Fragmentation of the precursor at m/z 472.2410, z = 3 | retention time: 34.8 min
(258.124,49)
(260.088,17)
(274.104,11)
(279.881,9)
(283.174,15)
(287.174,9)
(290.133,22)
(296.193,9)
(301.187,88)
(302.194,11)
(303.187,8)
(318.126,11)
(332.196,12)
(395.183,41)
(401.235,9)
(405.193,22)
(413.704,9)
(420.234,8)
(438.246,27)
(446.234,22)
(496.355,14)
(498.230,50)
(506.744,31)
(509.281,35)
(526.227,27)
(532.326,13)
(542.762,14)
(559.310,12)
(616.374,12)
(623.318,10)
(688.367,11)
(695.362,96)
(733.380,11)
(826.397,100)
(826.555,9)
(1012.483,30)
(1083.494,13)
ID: ALFAWMWAHPGK (prob. 99%)
Elemental formula: C70H95N17O13S
Matched intensity: 72%
Backbone bonds with an ion: 7 of 11
Species: Myxococcus xanthus
Residues whose order the peaks leave open: A1-F3, P10-K12
Labelled peaks: 258.124 -> AW internal | 283.174 -> y3-H2O | 290.133 -> WM-CO internal | 301.187 -> y3 | 318.126 -> WM internal | 332.196 -> b3 | 395.183 -> WAH internal | 405.193 -> y7-NH3++ | 413.704 -> y7++ | 420.234 -> y4-H2O | 438.246 -> y4 | 498.230 -> y8-NH3++ | 506.744 -> y8++ | 509.281 -> y5 | 695.362 -> y6 | 826.397 -> y7 | 1012.483 -> y8

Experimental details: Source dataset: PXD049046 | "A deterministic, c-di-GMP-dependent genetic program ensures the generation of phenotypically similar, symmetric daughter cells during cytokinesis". Material from Myxococcus xanthus was analysed. Experimental condition: material: cells; treatment: biotin 100 µM and cephalexin 35 µg/ml; time: 4 h; medium: 1% CTT liquid medium; extract: streptavidin enrichment of biotinylated proteins, on-bead tryptic digest. The peptides come from proteins digested with trypsin. The mass spectrometer used was Orbitrap Exploris 480, with HCD as the fragmentation method.